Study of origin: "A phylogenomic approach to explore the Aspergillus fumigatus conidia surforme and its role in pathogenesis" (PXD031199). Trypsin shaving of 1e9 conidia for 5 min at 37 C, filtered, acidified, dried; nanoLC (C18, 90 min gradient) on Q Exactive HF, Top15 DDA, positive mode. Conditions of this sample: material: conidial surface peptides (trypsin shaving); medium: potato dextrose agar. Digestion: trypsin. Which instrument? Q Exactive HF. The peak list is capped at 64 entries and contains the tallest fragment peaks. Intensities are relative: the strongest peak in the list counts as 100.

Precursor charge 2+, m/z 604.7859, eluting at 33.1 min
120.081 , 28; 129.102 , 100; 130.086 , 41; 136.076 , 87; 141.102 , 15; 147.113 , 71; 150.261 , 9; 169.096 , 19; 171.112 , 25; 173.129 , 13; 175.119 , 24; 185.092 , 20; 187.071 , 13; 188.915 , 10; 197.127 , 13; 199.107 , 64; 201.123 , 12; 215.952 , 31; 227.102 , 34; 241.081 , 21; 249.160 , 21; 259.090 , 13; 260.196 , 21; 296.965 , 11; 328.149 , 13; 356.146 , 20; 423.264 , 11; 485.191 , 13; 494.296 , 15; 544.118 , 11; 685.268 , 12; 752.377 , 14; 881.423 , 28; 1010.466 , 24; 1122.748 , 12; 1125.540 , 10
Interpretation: TPEEEEAYIK
Chance of being right: 0.99
Modifications: none
Calculated monoisotopic mass: 1207.5608 Da
Precursor error: -3.0 ppm
Intensity explained: 67%
Bond coverage: 6 of 9
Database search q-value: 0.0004
Ion assignments:
| m/z | ion |
|---|---|
| 129.102 | y1-H2O |
| 130.086 | y1-NH3 |
| 136.076 | imm Y |
| 147.113 | y1 |
| 171.112 | a2 |
| 199.107 | b2 |
| 227.102 | int. PE |
| 241.081 | int. EE-H2O |
| 259.090 | int. EE |
| 260.196 | y2 |
| 328.149 | b3 |
| 356.146 | int. PEE |
| 494.296 | y4 |
| 685.268 | int. PEEEEA |
| 752.377 | y6 |
| 881.423 | y7 |
| 1010.466 | y8 |